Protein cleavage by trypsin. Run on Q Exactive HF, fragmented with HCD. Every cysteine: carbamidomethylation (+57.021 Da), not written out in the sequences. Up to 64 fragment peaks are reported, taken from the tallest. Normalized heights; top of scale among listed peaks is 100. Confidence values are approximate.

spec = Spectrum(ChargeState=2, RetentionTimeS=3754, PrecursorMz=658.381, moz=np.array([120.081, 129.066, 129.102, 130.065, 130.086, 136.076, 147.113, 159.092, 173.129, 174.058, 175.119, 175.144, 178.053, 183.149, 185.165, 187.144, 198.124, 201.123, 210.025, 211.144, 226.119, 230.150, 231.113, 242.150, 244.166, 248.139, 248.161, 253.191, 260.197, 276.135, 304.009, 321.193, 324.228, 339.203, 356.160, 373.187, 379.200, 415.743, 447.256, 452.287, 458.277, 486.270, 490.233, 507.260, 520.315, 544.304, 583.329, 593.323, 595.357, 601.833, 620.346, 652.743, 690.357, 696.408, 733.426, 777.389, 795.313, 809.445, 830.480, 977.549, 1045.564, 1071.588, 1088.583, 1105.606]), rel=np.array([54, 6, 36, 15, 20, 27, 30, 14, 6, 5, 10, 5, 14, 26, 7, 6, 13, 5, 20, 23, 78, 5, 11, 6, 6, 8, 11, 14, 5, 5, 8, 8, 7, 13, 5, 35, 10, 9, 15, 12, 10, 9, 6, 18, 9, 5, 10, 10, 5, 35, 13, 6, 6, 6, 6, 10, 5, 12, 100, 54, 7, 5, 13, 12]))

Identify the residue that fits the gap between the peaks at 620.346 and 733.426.
The observed gap, 113.080, agrees with the residue mass of leucine or isoleucine (L/I), 113.084.

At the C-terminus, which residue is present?
It is lysine (K).

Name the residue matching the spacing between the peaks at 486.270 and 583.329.
Gap 97.059: proline (P), residue mass 97.053.

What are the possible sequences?
LPQFPLIQMTK
Estimated probability: 90%
Not ruled out: -

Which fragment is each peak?
F immonium at 120.081 | y1-H2O at 129.102 | y1-NH3 at 130.086 | y1 at 147.113 | a2 at 183.149 | int(PQ-CO) at 198.124 | b2 at 211.144 | int(PQ) at 226.119 | y2-H2O at 230.150 | int(IQ) at 242.150 | int(QF-CO) at 248.139 | y2 at 248.161 | int(QF) at 276.135 | b3-H2O at 321.193 | int(PLI) at 324.228 | b3 at 339.203 | int(PQF) at 373.187 | y3 at 379.200 | y7^2 at 415.743 | int(PLIQ) at 452.287 | a4 at 458.277 | b4 at 486.270 | y4-NH3 at 490.233 | y4 at 507.260 | y9-H2O^2 at 544.304 | b5 at 583.329 | y10-NH3^2 at 593.323 | y10^2 at 601.833 | y5 at 620.346 | b6 at 696.408 | y6 at 733.426 | y7 at 830.480 | y8 at 977.549 | y9-NH3 at 1088.583 | y9 at 1105.606

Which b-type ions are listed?
b2, b3, b4, b5 and b6.

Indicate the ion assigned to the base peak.
mz=830.480; ion=y7; description=the last 7 residues (PLIQMTK), charge 1+